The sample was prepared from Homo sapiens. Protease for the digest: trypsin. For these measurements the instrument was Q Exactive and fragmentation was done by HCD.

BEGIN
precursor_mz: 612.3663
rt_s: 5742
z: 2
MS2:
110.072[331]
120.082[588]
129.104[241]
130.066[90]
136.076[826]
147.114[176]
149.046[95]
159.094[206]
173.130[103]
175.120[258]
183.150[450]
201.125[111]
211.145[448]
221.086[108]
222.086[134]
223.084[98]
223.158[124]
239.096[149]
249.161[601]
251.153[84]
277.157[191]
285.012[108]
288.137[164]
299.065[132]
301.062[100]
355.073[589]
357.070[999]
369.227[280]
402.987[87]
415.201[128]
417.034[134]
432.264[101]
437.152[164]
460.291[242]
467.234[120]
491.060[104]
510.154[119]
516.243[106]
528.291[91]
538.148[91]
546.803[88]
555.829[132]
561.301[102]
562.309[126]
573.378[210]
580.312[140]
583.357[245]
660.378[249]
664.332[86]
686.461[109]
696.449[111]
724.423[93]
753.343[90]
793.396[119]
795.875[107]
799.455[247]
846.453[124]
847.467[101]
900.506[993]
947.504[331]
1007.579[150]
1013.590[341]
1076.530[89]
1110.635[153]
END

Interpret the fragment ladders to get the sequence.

The uncharged mass of the precursor at m/z 612.3663 (2+) is 1222.718 Da.

From a start of water plus a proton (19.018), the y ions read from the C-terminal end:
y1 175.120: +156.102 = R
y3 369.227: +194.107 = possibly P + P
y5 583.357: +214.130 = a gap that may be L/I + T (this step gives no order)
y6 696.449: +113.092 = L/I
y7 799.455: +103.006 = C
y8 900.506: +101.051 = T
y9 1013.590: +113.084 = L/I
y10 1110.635: +97.045 = P
From the final y ion to the whole peptide (MH+): 113.09 = L/I

b fragments, read from the N-terminus, starting with one proton (1.007):
b2 211.145: +210.138 = a gap that may be L/I + P (this step gives no order)
b? 528.291: +317.146 = a gap of unknown composition

Together the steps give LPLTCL[214.130][194.107]R, with each open stretch written as its mass. L stands for leucine or isoleucine, which have the same mass.

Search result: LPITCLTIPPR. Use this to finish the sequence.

- TI: calculated 214.132, observed 214.130
- PP: calculated 194.106, observed 194.107
Peptide mass: 1222.711 Da (calculated).

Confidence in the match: confident, 99%
Identified fragments:
y1 175.120
a2 183.150
b2 211.145
y3 369.227
PITC internal 415.201
b5 528.291
y10^2 555.829
y5 583.357
y6 696.449
b7-18 724.423
y7 799.455
y8 900.506
y9 1013.590
y10 1110.635